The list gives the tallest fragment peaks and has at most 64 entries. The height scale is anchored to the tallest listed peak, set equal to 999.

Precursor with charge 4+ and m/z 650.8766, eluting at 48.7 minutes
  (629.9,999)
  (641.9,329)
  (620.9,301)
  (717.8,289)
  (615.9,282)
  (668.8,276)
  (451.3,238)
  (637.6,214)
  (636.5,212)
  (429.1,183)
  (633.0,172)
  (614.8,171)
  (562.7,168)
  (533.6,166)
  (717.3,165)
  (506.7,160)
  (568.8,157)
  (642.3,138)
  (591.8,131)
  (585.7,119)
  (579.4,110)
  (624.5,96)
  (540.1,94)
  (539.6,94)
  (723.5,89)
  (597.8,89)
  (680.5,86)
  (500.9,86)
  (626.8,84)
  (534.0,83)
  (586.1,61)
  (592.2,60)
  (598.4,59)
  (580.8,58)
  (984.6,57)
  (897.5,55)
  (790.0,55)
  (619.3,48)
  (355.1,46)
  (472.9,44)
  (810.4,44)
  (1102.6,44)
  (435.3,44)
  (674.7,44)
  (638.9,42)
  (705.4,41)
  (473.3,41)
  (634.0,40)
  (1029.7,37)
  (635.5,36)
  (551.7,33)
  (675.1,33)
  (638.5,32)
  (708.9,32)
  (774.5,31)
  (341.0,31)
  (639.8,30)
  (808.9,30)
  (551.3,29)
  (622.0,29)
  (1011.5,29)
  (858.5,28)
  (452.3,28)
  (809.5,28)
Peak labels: 451.3 is y1, 579.4 is y2, 636.5 is y3, 723.5 is y4, 810.4 is y5, 897.5 is y6, 984.6 is y7, 568.8 is b10^3+, 597.8 is b11^3+, 626.8 is b12^3+, 705.4 is y4-H2O, 620.9 is b12-H2O^3+, 717.8 is y11^2+ or b15^3+, 452.3 is y1 M+1
Interpretation: (tmtpro)-K(tmtpro)DVQSHITVSSSSGQK(tmtpro) (confidence 99%)
Calculated monoisotopic mass: 2599.4751 Da; Explained intensity: 25%; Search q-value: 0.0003; Order not fixed by the main ion series: K1-V9

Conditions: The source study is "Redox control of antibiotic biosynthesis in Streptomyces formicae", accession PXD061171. Species of origin: Streptomyces formicae. Sample details: material: whole-cell biomass; medium: SFM agar; time: 5 days growth. Proteins were subjected to digestion with trypsin. Instrument: Orbitrap Eclipse, CID. Fragment tolerance: 0.5 m/z.